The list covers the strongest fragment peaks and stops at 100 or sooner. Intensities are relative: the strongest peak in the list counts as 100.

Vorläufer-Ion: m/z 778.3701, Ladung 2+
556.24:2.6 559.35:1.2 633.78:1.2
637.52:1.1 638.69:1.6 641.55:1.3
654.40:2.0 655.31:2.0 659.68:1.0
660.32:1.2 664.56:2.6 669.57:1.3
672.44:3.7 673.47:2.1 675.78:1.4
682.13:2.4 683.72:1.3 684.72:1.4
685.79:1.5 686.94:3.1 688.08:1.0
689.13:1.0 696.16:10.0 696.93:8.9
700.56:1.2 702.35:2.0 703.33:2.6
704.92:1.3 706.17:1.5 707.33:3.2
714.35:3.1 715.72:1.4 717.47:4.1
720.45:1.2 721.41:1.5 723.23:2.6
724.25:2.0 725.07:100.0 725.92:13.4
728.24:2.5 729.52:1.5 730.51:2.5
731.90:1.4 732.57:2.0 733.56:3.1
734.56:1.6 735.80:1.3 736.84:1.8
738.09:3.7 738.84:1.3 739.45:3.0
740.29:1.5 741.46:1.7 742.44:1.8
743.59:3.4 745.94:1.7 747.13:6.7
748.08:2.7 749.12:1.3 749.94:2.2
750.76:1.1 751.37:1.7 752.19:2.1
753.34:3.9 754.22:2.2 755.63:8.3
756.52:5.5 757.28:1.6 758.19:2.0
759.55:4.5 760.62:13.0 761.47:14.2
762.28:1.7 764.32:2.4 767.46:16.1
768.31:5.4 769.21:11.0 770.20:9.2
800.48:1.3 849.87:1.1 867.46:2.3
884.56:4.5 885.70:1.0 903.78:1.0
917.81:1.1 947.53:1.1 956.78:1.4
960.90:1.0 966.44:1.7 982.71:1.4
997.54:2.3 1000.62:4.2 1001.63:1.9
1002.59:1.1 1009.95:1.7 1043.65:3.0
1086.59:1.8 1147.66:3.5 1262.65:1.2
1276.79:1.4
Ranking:
1. ATEEQLKTVM[+15.9949]ENF (prob. 99%)
Chemical formula: C66H106N16O25S
Monoisotopic mass: 1554.7236 Da
Mass error: +1.3 ppm
Share of listed intensity explained: 13%
Bonds covered: 5 of 12
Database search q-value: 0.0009
Source protein: Albumin (ALB, P02769)
Location: 562-574
Taxon: Bos taurus
Residues the ladder does not order: A1-Q5, K7-V9, E11-N12
What each peak is: y4+ at 556.24, b6-H2O+ at 654.40, b6+ at 672.44, b6+ iso1 at 673.47, b12++ at 696.16, y6-NH3+ at 739.45, y6-NH3+ iso1 at 740.29, parent-H2O++ at 769.21, y7-NH3+ at 867.46, y8+ at 997.54, b9+ at 1000.62, b9+ iso1 at 1001.63, b10+ at 1147.66

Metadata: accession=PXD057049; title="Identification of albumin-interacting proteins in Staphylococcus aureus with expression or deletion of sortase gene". The sample was sourced from Staphylococcus aureus. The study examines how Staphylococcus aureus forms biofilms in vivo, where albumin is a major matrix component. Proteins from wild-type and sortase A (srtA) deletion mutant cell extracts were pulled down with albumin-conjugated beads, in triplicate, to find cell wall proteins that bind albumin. Conditions of this sample: genotype: srtA deletion; treatment: albumin bait; extract: albumin pull-down. Peptides were generated by digestion with trypsin. The instrument in this experiment was LTQ Orbitrap Elite; ions were fragmented by CID. The fragment scans are low resolution (about ±0.5 m/z).